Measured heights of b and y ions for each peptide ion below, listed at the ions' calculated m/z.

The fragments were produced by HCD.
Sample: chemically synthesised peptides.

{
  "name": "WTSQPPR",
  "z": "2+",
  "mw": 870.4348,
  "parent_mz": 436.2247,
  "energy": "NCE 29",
  "peakList": {"175.119": [0.12, "y1"],"272.172": [0.12, "y2"],"288.134": [0.13, "b2"],"369.224": [0.70, "y3"],"375.166": [0.02, "b3"],"497.283": [0.11, "y4"],"584.315": [1.00, "y5"],"685.363": [0.66, "y6"]}
}

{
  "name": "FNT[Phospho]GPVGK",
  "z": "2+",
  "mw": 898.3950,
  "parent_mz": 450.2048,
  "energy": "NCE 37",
  "peakList": {"147.113": [0.18, "y1"],"200.631": [0.05, "y4^2+"],"204.134": [1.00, "y2"],"262.119": [0.18, "b2"],"303.203": [0.10, "y3"],"400.255": [0.44, "y4"],"443.133": [0.03, "b3"],"457.277": [0.54, "y5"],"500.154": [0.02, "b4"],"752.334": [0.03, "y7"]}
}

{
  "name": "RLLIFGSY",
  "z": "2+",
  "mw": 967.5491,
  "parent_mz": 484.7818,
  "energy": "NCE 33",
  "peakList": {"182.081": [1.00, "y1"],"269.113": [0.38, "y2"],"270.192": [0.03, "b2"],"322.218": [0.01, "b5^2+"],"326.135": [0.06, "y3"],"350.729": [0.01, "b6^2+"],"383.277": [0.21, "b3"],"473.203": [0.02, "y4"],"496.361": [0.84, "b4"],"643.429": [0.50, "b5"],"700.450": [0.76, "b6"],"787.482": [0.60, "b7"]}
}

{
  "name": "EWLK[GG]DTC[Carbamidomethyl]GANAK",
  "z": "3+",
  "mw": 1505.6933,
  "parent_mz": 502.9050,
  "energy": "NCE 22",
  "peakList": {"147.113": [0.12, "y1"],"218.150": [0.03, "y2"],"310.645": [0.25, "y6^2+"],"316.129": [0.06, "b2"],"332.193": [0.06, "y3"],"361.169": [0.22, "y7^2+"],"403.230": [0.11, "y4"],"418.682": [0.14, "y8^2+"],"429.213": [0.02, "b3"],"460.251": [0.96, "y5"],"539.751": [0.81, "y9^2+"],"596.293": [1.00, "y10^2+"],"620.282": [0.72, "y6"],"671.351": [0.07, "b4"],"721.330": [0.16, "y7"],"836.357": [0.16, "y8"]}
}

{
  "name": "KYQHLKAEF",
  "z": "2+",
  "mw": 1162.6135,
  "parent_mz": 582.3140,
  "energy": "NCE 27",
  "peakList": {"166.086": [0.13, "y1"],"292.166": [0.14, "b2"],"435.253": [0.18, "b7^2+"],"494.261": [0.17, "y4"],"499.775": [1.00, "b8^2+"],"518.267": [0.14, "y8^2+"],"557.283": [0.20, "b4"],"670.367": [0.31, "b5"],"744.404": [0.24, "y6"],"798.462": [0.20, "b6"],"869.499": [0.20, "b7"],"1035.526": [0.16, "y8"]}
}

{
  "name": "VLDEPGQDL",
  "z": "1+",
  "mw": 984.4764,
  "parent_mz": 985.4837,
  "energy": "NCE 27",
  "peakList": {"328.187": [0.02, "b3"],"375.187": [0.01, "y3"],"432.209": [0.01, "y4"],"457.229": [0.03, "b4"],"529.262": [1.00, "y5"],"554.282": [0.01, "b5"],"611.304": [0.02, "b6"],"658.304": [0.05, "y6"],"739.362": [0.07, "b7"],"773.331": [0.02, "y7"],"854.389": [0.06, "b8"]}
}

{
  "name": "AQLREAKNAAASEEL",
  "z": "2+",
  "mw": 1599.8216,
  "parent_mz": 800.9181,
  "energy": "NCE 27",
  "peakList": {"200.103": [0.11, "b2"],"261.145": [0.11, "y2"],"477.219": [0.11, "y4"],"527.294": [0.11, "b10^2+"],"548.256": [0.06, "y5"],"562.812": [0.22, "b11^2+"],"598.331": [0.11, "b5"],"606.328": [0.17, "b12^2+"],"619.293": [0.06, "y6"],"669.368": [0.22, "b6"],"670.849": [0.50, "b13^2+"],"735.371": [1.00, "b14^2+"],"797.463": [0.22, "b7"],"911.506": [0.11, "b8"],"982.543": [0.17, "b9"],"1053.580": [0.28, "b10"],"1124.617": [0.28, "b11"]}
}

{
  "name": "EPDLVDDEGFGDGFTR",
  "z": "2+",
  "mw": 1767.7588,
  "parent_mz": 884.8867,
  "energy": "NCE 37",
  "peakList": {"175.119": [0.19, "y1"],"227.103": [0.02, "b2"],"276.167": [0.07, "y2"],"342.130": [0.06, "b3"],"423.235": [0.03, "y3"],"455.214": [0.06, "b4"],"480.257": [1.00, "y4"],"554.282": [0.01, "b5"],"595.283": [0.06, "y5"],"652.305": [0.18, "y6"],"799.373": [0.09, "y7"],"856.395": [0.36, "y8"],"985.437": [0.37, "y9"],"1100.464": [0.29, "y10"],"1215.491": [0.55, "y11"],"1314.560": [0.20, "y12"],"1427.644": [0.03, "y13"],"1542.671": [0.03, "y14"]}
}